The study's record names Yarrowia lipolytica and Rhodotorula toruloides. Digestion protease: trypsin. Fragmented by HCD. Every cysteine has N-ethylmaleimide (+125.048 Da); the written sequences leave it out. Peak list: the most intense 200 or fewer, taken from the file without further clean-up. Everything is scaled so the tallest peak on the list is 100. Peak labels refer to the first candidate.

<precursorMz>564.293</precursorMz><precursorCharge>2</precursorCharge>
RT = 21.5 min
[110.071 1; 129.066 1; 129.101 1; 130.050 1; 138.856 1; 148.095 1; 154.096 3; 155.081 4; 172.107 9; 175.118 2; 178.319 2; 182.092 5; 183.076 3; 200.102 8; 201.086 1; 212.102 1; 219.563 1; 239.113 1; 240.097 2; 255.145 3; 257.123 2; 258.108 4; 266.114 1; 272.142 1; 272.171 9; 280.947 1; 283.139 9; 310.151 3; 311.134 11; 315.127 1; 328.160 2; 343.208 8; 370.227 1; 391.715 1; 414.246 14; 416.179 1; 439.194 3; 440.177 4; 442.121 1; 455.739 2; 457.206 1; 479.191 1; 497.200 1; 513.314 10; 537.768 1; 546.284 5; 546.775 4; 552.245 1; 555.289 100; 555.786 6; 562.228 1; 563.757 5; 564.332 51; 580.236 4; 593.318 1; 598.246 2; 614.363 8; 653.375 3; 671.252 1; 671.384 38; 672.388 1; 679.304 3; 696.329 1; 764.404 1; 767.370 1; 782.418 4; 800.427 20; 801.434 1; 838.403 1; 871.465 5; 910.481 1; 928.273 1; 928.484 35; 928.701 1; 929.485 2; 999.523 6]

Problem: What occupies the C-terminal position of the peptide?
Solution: Arginine (R)

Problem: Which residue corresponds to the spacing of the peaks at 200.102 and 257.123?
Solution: The gap amounts to 57.021; the matching residue is glycine (G) at residue mass 57.021.

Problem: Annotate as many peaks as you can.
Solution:
555.289 parent-H2O++
671.384 y7+
928.484 y10+
800.427 y8+
414.246 y4+
311.134 b4-NH3+
513.314 y5+
272.171 y2+
172.107 a2+
343.208 y3+
200.102 b2+
614.363 y6+
555.786 parent-H2O++ isotope
999.523 y11+
871.465 y9+
182.092 b2-H2O+
782.418 y8-H2O+
440.177 b5-NH3+
258.108 GAE internal
439.194 b5-H2O+
183.076 b2-NH3+
653.375 y7-H2O+
310.151 b4-H2O+
255.145 y2-NH3+
257.123 b3+
328.160 b4+
175.118 y1+
929.485 y10+ isotope
598.246 b7-NH3+
455.739 y10-H2O++
240.097 b3-NH3+
672.388 y7+ isotope
457.206 b5+
838.403 b10-H2O+
497.200 b6-NH3+
910.481 y10-H2O+
129.066 AG internal
696.329 b8-H2O+
201.086 AE internal
239.113 b3-H2O+
391.715 y8-H2O++
767.370 b9-H2O+
801.434 y8+ isotope

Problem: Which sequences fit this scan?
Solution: QAGAEGTVAAPR, 99%

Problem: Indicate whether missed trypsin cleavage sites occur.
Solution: No missed sites.

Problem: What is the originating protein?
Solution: Nuclear transcription factor Y subunit B-1 (FGENESH: predicted gene_3.631, A0A0K3C9B9, Rhodotorula toruloides), residues 29 to 40 (other genes whose proteins hold it: 1).